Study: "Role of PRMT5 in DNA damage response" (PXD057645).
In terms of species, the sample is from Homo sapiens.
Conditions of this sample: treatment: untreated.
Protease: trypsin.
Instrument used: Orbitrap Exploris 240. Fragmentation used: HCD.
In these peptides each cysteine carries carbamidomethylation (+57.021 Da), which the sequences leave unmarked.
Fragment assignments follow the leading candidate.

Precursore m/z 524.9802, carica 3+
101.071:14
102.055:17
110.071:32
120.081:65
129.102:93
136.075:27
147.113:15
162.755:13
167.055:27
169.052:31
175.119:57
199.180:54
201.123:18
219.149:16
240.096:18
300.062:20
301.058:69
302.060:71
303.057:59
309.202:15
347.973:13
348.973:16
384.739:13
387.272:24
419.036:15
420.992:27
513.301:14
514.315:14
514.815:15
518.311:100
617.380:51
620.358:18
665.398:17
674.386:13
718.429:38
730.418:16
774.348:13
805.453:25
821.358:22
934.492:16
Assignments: 175.119 -> y1 | 387.272 -> y3 | 518.311 -> y4 | 617.380 -> y5 | 718.429 -> y6 | 805.453 -> y7 | 934.492 -> y8 | 730.418 -> y12++ | 384.739 -> b6++ | 199.180 -> a2 | 101.071 -> imm. Q | 102.055 -> imm. E
Shortlist:
1. LLRKQESTVMVLR, probability 0.99
Modified residues: none
Precursor mass error: +0.4 ppm
Source protein: Poly(U)-binding-splicing factor PUF60 (PUF60, Q9UHX1)
Precursor neutral mass: 1571.919 Da
Residues whose order the peaks leave open: L2-Q5, V11-L12